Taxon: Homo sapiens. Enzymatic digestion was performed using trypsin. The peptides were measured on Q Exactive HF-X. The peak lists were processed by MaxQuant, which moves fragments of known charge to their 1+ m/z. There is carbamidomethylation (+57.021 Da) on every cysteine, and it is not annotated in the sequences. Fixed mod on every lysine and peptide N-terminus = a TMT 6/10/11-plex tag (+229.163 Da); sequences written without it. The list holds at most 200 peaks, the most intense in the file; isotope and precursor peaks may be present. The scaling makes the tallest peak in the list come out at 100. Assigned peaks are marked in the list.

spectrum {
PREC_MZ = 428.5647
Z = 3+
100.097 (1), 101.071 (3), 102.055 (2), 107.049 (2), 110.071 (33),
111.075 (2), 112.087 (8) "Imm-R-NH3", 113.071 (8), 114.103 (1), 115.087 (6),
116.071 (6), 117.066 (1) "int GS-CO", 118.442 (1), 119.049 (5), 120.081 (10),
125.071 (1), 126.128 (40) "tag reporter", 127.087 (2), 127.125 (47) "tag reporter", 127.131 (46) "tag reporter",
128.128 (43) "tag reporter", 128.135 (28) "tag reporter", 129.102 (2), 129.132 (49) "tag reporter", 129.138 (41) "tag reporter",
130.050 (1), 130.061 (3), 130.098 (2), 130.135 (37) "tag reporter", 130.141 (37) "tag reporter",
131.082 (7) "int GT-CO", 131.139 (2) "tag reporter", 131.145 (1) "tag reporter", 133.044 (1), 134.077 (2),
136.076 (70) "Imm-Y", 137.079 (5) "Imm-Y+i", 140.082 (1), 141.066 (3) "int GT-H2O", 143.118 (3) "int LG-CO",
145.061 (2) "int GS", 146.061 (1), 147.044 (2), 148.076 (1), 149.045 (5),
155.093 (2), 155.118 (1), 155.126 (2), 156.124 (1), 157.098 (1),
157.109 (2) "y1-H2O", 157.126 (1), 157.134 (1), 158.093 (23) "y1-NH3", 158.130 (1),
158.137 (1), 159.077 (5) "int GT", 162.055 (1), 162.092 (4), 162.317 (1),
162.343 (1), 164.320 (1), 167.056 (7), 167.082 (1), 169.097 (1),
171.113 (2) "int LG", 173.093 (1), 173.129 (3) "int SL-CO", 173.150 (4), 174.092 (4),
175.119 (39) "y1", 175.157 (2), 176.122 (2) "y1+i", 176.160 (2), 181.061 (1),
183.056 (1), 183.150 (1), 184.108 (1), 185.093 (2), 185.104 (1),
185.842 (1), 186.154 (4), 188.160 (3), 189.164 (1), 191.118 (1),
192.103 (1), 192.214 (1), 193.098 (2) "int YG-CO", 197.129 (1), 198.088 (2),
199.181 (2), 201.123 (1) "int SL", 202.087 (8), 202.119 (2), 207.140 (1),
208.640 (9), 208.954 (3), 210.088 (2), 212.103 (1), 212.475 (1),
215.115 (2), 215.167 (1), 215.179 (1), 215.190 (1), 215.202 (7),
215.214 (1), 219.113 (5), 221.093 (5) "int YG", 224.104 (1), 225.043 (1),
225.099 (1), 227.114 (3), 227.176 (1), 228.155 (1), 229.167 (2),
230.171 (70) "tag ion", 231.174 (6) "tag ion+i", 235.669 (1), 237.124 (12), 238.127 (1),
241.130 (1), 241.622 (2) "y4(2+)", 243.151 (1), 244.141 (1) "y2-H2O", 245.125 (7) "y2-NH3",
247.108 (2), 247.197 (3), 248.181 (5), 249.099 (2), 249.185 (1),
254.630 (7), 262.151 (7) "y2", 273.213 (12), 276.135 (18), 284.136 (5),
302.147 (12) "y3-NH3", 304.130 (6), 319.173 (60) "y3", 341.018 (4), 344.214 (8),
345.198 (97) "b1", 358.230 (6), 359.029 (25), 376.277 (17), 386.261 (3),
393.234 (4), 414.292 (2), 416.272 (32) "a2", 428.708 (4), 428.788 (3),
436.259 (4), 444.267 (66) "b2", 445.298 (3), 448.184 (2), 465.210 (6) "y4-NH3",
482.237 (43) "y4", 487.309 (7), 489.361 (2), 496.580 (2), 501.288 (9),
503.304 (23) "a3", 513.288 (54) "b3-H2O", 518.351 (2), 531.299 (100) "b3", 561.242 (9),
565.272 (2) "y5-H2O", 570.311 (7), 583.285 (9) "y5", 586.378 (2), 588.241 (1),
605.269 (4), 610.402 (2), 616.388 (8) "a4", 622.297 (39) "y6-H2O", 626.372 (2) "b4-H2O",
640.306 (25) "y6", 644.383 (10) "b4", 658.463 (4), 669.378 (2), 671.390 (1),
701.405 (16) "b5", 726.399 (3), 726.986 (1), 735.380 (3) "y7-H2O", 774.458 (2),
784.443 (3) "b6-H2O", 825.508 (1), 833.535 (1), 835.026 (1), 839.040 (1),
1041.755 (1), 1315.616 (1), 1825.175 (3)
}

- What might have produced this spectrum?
  DVSLGTYGSR, 99%

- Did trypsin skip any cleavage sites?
  No site was missed.

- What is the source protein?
  182 kDa tankyrase-1-binding protein (TNKS1BP1, Q9C0C2), residues 934 to 943.

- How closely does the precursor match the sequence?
  From the calculated m/z, 428.5646, an error of +0.2 ppm follows.

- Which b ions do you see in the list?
  b1, b2, b3, b4 and b5.